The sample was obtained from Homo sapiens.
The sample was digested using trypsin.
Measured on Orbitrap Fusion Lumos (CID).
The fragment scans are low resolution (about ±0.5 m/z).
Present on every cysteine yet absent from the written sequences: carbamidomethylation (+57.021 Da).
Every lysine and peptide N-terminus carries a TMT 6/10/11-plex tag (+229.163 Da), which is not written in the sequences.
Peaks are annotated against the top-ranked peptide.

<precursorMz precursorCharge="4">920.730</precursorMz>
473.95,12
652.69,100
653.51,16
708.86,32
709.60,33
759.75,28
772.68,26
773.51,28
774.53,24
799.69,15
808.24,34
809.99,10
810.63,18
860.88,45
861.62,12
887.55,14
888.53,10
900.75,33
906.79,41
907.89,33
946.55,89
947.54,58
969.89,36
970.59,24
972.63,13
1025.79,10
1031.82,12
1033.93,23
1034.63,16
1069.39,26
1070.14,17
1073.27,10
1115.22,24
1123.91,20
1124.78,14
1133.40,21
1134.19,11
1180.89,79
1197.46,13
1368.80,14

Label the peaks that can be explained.
473.95 -> y6(2+), 652.69 -> y7(2+), 759.75 -> y9(2+), 773.51 -> b5, 808.24 -> b13(2+), 809.99 -> y10(2+), 860.88 -> y11(2+), 887.55 -> b6, 906.79 -> b15-18(2+), 946.55 -> y6, 947.54 -> y6 iso1, 969.89 -> y13(2+) or y22(3+), 1031.82 -> b17(2+), 1033.93 -> y14(2+), 1069.39 -> y15(2+), 1073.27 -> b18-18(2+) or y25-18(3+), 1133.40 -> y16(2+), 1197.46 -> y17(2+)

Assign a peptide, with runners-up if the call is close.
* NTNTINNGTQQQAQSMTTTIKPGDDWK [0.99]

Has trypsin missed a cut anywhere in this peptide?
It has none.

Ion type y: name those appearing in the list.
y6, y7, y9, y10, y11, y14, y15, y16 and y17.

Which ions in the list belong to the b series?
b5, b6, b13 and b17.

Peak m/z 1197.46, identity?
m/z 1197.46 is identified as y17(2+), representing the last 17 residues (QQAQSMTTTIKPGDDWK), charge 2+.